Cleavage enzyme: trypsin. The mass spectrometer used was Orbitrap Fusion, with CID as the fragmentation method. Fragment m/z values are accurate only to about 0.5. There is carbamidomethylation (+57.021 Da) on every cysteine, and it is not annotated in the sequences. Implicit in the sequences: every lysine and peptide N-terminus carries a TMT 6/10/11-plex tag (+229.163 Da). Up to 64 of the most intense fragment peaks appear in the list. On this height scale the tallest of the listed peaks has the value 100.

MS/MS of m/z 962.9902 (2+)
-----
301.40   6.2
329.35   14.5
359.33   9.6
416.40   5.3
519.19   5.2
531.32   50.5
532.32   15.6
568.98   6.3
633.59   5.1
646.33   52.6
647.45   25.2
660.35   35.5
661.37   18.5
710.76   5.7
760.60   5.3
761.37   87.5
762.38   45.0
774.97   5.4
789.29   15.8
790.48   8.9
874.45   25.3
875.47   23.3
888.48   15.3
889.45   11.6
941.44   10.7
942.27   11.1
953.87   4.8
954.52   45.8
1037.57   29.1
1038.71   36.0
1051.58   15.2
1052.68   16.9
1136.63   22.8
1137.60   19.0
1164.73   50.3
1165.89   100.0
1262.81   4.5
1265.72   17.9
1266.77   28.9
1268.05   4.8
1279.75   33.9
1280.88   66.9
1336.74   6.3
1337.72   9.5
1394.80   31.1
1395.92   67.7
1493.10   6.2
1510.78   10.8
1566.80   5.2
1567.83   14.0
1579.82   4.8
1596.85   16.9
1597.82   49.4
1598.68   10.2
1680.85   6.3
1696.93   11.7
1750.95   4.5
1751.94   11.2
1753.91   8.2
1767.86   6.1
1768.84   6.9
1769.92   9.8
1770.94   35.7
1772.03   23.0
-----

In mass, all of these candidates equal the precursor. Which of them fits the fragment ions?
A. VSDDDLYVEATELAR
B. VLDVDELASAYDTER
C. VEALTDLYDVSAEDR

VSDDDLYVEATELAR, labeled A. Matching b and y ions: 21 for A, 3 for B and 4 for C.

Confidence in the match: 99%
Fragment annotation:
b5	761.37
b4	646.33
b3	531.32
y10	1164.73
b5 M+1	762.38
y6	660.35
y11	1279.75
y12	1394.80
b7	1037.57
b6	874.45
b4 M+1	647.45
b8	1136.63
b8 M+1	1137.60
y6 M+1	661.37
b9	1265.72
y14	1596.85
b3 M+1	532.32
y8	888.48
y9	1051.58
b1	329.35
y3	359.33
b10	1336.74
a1	301.40
b2	416.40
b12	1566.80
y14-NH3	1579.82
b14	1750.95
y11-NH3	1262.81